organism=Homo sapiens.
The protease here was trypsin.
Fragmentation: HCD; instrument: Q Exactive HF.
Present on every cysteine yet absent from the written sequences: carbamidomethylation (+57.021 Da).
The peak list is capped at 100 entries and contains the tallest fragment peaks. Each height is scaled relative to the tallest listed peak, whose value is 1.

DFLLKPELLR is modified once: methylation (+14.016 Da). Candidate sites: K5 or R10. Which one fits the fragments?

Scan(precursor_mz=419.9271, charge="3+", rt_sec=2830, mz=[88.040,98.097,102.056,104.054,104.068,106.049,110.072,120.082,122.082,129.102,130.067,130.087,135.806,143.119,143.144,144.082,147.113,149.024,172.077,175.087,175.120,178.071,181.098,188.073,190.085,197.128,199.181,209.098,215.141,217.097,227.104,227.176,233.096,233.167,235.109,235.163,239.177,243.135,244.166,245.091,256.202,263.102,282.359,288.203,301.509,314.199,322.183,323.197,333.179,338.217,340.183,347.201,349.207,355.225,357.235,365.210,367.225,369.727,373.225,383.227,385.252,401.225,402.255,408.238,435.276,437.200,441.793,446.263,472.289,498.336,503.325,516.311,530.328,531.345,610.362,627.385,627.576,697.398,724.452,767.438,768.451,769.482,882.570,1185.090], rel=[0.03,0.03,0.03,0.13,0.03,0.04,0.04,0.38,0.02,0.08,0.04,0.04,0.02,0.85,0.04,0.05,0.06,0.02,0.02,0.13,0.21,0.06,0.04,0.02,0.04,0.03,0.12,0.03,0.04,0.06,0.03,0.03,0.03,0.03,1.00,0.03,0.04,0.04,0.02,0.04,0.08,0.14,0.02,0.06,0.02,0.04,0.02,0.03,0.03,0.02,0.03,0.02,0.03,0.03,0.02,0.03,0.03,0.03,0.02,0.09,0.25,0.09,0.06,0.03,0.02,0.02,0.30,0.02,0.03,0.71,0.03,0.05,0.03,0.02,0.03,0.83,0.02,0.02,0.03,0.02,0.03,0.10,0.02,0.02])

K5 fits y1 at 175.120, y2 at 288.203 and y5 at 627.385; the alternative, R10, fails to. Site = K5; peptide = DFLLK[+14.0157]PELLR.

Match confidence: very likely, 90%
Marked peaks: 88.040 (a1), 102.056 (Imm-E), 120.082 (Imm-F), 175.120 (y1), 199.181 (int LL-CO), 215.141 (int EL-CO), 227.104 (int PE), 227.176 (int LL), 235.109 (a2), 243.135 (int EL), 245.091 (b2-H2O), 256.202 (int LK[+14.0157]), 263.102 (b2), 288.203 (y2), 314.199 (y5^2), 385.252 (y6^2), 441.793 (y7^2), 498.336 (y8^2), 530.328 (y4), 610.362 (y5-NH3), 627.385 (y5), 882.570 (y7)